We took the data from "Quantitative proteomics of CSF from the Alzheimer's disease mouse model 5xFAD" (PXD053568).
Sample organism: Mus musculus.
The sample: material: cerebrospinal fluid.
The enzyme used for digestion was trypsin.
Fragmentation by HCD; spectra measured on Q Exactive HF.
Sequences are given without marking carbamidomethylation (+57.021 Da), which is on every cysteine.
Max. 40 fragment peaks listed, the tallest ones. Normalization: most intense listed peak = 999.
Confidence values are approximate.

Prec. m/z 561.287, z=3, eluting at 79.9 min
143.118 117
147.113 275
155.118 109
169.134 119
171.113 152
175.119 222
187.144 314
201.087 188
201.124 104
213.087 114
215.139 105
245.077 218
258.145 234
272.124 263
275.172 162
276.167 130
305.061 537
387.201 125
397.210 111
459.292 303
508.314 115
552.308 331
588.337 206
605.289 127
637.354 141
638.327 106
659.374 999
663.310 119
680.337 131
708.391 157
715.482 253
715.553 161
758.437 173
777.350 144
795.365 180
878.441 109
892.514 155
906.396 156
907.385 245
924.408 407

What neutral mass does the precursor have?
Taking the proton mass 1.00728 off the m/z and then multiplying by 3 gives 1680.839 Da.

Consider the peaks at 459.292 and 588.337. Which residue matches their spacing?
Between the peaks lies a gap of 129.045, matching glutamate (E), for which the residue mass is 129.043.

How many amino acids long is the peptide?
15 amino acid residues.

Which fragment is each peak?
{"147.113": "y1", "275.172": "y2", "459.292": "y4", "588.337": "y5", "659.374": "y6", "758.437": "y7", "680.337": "b6", "795.365": "b7", "924.408": "b8", "258.145": "y2-NH3", "663.310": "b6-NH3", "777.350": "b7-H2O", "906.396": "b8-H2O", "907.385": "b8-NH3", "143.118": "internal-VA-CO", "171.113": "internal-VA", "187.144": "internal-TL-CO", "201.087": "internal-AE", "215.139": "internal-TL", "245.077": "internal-ED", "272.124": "internal-AEA"}

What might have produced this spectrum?
* QAHTLEDEVAEALQK 0.99

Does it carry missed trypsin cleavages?
No missed cleavages.

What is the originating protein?
Secretogranin-3 (Scg3, P47867), residues 188 to 202.